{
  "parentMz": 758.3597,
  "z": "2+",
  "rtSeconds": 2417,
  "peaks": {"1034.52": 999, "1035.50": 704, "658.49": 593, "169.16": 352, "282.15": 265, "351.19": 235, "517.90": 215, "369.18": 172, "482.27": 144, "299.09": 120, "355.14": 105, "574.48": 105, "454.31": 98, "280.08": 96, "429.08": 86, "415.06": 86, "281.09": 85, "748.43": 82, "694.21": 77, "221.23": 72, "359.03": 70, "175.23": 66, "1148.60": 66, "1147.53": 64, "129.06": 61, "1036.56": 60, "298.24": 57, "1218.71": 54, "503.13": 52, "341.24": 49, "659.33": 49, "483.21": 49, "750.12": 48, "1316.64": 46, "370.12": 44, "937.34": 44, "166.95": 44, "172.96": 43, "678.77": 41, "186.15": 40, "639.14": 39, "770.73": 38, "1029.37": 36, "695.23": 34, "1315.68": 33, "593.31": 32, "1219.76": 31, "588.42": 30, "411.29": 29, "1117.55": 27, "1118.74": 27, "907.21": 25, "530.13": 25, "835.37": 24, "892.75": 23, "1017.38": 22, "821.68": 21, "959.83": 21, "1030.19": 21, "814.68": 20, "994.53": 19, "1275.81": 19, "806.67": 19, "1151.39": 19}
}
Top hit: EAPALPNETAMSER
Probability correct: 99%
Not ruled out: none found
Mods: none
Formula: C62H102N18O24S
Mass error: +0.9 ppm
Share of listed intensity explained: 62%
Protein: Glutamate receptor, ionotropic, delta 2 (Grid2, A0A1B0GRX8)
Residues: 71-84
Taxon: Mus musculus
Measured neutral mass: 1514.705 Da
Stretches of unproven order: E1-A2, N7-T9, M11-E13
Peaks accounted for:
- 175.23: y1
- 280.08: b3-H2O
- 298.24: b3
- 341.24: a4
- 351.19: b4-H2O
- 369.18: b4
- 370.12: b4 iso1
- 454.31: a5
- 482.27: b5
- 483.21: b5 iso1
- 517.90: y9^2+
- 574.48: y10^2+
- 593.31: y5
- 658.49: y12^2+
- 937.34: y8
- 994.53: b10
- 1017.38: y9-NH3
- 1034.52: y9
- 1035.50: y9 iso1
- 1147.53: y10
- 1218.71: y11
- 1219.76: y11 iso1
- 1315.68: y12

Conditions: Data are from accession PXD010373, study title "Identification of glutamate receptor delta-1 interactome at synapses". Derived from Mus musculus. The study maps proteins that bind the glutamate receptor delta-1 (GluD1) at developing synapses, to explain how it organises inhibitory synapses. GluD1 was immunoprecipitated from synaptic membrane fractions of postnatal day 15 mouse brains in three independent replicates, each compared with a control pull-down using total rabbit IgG. Sample conditions: strain: Swiss; material: brain synaptic membrane fraction; time: postnatal day 15; extract: immunoprecipitation, on-bead tryptic digest. Peptides were generated by digestion with trypsin. Fragment spectra were generated by HCD and measured on Orbitrap Fusion Lumos. Fragment tolerance: 0.5 m/z.